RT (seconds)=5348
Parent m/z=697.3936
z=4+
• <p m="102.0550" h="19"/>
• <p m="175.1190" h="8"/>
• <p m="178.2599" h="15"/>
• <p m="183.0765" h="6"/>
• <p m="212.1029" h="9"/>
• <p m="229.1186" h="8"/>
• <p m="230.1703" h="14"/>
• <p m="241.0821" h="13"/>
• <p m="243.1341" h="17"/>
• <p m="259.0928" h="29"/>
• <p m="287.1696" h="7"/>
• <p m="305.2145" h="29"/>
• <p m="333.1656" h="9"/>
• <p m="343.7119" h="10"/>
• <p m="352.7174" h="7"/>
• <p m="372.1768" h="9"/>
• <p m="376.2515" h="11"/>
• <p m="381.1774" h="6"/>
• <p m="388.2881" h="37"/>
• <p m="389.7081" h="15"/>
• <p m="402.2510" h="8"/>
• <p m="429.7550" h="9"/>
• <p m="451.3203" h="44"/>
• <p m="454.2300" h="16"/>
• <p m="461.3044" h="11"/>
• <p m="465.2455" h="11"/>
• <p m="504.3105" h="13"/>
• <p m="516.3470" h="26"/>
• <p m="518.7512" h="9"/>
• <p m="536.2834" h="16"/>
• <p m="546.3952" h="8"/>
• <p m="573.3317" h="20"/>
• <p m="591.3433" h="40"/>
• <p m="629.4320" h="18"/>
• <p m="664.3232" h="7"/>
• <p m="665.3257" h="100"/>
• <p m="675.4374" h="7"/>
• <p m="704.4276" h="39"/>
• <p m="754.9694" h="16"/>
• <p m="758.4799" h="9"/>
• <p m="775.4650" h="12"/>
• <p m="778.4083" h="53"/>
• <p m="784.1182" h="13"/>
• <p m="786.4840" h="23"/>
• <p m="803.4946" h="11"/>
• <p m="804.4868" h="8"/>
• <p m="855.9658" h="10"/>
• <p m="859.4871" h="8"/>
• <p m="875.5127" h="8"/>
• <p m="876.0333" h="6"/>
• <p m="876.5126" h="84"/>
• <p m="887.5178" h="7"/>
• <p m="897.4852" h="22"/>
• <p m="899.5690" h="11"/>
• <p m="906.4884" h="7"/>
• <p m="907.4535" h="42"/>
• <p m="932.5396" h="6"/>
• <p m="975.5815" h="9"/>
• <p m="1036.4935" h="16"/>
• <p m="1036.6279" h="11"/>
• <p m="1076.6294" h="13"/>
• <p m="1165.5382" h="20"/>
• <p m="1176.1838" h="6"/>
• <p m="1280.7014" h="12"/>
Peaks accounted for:
immonium E 102.0550
int EE-H2O 241.0821
int EL 243.1341
int EE 259.0928
whole tag 305.2145
int ELE 372.1768
y5-H2O 2+ 429.7550
y1 451.3203
b1 465.2455
b2 536.2834
y2-H2O 546.3952
b3 665.3257
int ELK(+304.21) 675.4374
y8 2+ 754.9694
y4 775.4650
b4 778.4083
b9 2+ 855.9658
y5-NH3 859.4871
y10 2+ 876.0333
y5 876.5126
b10-H2O 2+ 897.4852
b10 2+ 906.4884
b5 907.4535
y6 975.5815
b6 1036.4935
y7 1076.6294
b7 1165.5382
ID: (+304.21)-C(+57.02)AELEEELK(+304.21)TVTNN(-17.03)LK(+304.21), outside chance / (+304.21)-C(+57.02)AELEEELK(+304.21)TVTN(-17.03)NLK(+304.21), outside chance
Too few site-determining ions to place the modification firmly.
Precursor neutral mass: 2785.545 Da

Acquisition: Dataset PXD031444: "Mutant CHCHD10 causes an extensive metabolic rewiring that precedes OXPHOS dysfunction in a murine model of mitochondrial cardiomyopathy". Organism of origin: Mus musculus. Conditions of this sample: material: heart. Protein cleavage by trypsin. Acquisition: HCD on Orbitrap Fusion Lumos.